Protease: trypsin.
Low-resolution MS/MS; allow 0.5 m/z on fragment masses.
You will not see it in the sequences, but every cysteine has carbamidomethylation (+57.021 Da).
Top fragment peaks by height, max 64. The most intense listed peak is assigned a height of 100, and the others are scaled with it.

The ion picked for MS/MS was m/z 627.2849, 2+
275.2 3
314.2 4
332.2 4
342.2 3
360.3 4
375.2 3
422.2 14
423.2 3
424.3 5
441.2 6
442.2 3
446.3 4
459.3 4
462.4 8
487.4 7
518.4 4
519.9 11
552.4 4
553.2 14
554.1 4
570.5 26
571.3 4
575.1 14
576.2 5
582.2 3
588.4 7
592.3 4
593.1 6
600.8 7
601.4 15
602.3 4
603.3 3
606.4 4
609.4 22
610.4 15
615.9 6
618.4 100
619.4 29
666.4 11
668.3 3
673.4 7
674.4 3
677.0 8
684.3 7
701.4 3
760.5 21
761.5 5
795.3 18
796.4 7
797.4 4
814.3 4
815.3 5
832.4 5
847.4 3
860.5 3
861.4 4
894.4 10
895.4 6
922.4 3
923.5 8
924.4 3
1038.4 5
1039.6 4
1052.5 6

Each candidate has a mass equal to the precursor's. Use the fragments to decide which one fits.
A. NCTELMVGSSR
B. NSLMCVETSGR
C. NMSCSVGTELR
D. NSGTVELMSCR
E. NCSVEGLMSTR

D: NSGTVELMSCR.

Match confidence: high
Interpreted peaks: 332.2: a4, 342.2: b4-H2O, 360.3: b4, 422.2: y3, 423.2: y3 13C, 441.2: b5-H2O, 459.3: b5, 553.2: y4, 554.1: y4 13C, 570.5: y10++, 588.4: b6, 618.4: prec-H2O++, 666.4: y5, 673.4: a7, 684.3: b7-NH3, 701.4: b7, 795.3: y6, 796.4: y6 13C, 814.3: b8-H2O, 815.3: b8-NH3, 832.4: b8, 894.4: y7, 895.4: y7 13C, 1052.5: y9